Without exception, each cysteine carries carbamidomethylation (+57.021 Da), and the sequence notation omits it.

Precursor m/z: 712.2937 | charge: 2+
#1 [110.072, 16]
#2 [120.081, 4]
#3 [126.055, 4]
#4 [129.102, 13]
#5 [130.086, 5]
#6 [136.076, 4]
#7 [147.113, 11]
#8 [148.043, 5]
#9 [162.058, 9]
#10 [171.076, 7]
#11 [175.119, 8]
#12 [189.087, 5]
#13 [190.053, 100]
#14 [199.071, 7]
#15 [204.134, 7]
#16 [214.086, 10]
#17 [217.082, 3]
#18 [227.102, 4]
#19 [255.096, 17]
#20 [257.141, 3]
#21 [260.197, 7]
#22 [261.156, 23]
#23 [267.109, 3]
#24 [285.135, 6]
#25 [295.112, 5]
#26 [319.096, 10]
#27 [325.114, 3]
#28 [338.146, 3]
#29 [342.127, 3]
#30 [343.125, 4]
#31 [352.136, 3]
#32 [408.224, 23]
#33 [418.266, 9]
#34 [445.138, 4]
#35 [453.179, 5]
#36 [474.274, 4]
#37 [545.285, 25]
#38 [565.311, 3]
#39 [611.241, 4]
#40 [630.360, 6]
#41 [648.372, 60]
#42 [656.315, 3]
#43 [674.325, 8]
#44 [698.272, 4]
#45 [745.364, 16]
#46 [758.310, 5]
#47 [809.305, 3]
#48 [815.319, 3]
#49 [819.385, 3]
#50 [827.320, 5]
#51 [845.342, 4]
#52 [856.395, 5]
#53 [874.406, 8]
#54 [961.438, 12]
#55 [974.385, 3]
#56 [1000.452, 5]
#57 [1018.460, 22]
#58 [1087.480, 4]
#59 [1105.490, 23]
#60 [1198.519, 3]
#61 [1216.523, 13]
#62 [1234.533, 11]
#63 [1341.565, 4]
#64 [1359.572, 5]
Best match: [Acetyl]-M[Oxidation]ESGSEAEHFGGK
Reliability: 99%
Could also be: none found
Modifications: acetylation on the N-terminus and oxidation on M1
Calculated monoisotopic mass: 1422.5722 Da
Precursor error: +0.5 ppm
Bonds covered: 12 of 12
Order not fixed by the main ion series: none
Labelled peaks:
- H immonium, 110.072
- F immonium, 120.081
- y(1)-H2O, 129.102
- y(1)-NH3, 130.086
- y(1), 147.113
- a(1), 162.058
- int(ES-CO), 189.087
- b(1), 190.053
- int(ES-H2O), 199.071
- y(2), 204.134
- int(ES), 217.082
- b(2)-CH4SO, 255.096
- int(HF-CO), 257.141
- y(3), 261.156
- int(EH), 267.109
- int(HF), 285.135
- b(2), 319.096
- int(AEH), 338.146
- b(3)-CH4SO, 342.127
- y(4), 408.224
- b(4)-H2O, 445.138
- y(5), 545.285
- y(6)-H2O, 656.315
- y(6), 674.325
- y(7), 745.364
- y(8)-H2O, 856.395
- y(8), 874.406
- y(9), 961.438
- y(10)-H2O, 1000.452
- y(10), 1018.460
- y(11)-H2O, 1087.480
- y(11), 1105.490
- y(12)-H2O, 1216.523
- y(12), 1234.533

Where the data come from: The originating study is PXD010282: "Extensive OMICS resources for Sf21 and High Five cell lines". Organisms in this study: Spodoptera frugiperda and Trichoplusia ni. The sample: strain: Sf21; material: cells; extract: tryptic peptides, high pH reversed-phase prefractionated; method: MaxQuant Andromeda peak list, HCD FTMS. Digest: trypsin. Note that fragments of known charge are reported as if singly charged.